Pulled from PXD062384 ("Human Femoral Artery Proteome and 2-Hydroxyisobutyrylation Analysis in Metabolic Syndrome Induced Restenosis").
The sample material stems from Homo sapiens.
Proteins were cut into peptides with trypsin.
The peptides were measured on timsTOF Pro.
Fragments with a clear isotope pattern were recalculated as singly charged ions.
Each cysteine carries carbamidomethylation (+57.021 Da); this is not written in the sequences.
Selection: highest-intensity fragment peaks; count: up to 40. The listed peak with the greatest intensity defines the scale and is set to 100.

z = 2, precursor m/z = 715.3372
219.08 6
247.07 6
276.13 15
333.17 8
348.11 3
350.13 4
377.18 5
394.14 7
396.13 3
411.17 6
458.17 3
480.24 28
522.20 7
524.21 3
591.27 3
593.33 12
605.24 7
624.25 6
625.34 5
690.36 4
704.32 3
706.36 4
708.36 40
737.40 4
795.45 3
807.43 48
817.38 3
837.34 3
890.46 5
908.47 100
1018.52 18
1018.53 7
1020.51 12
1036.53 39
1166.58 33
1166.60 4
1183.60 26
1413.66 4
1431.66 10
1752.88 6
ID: DMFQTVDLFEGK
Estimated confidence: 99%
Calculated monoisotopic mass: 1428.6595 Da
Precursor mass error: +0.2 ppm
Intensity explained: 78%
Backbone bonds with an ion: 8 of 11
Protein's organism: Homo sapiens
Precursor neutral mass: 1428.660 Da
Order not fixed by the main ion series: D1-M2, E10-K12
Ion assignments:
ion	m/z
a2	219.08
b2	247.07
y3	333.17
internal FQT	377.18
b3	394.14
y4	480.24
b4	522.20
y5	593.33
b5-18	605.24
y6	708.36
y7	807.43
b7	837.34
y8-18	890.46
y8	908.47
y9-18	1018.52
y9	1036.53
y10-17	1166.58
y10	1183.60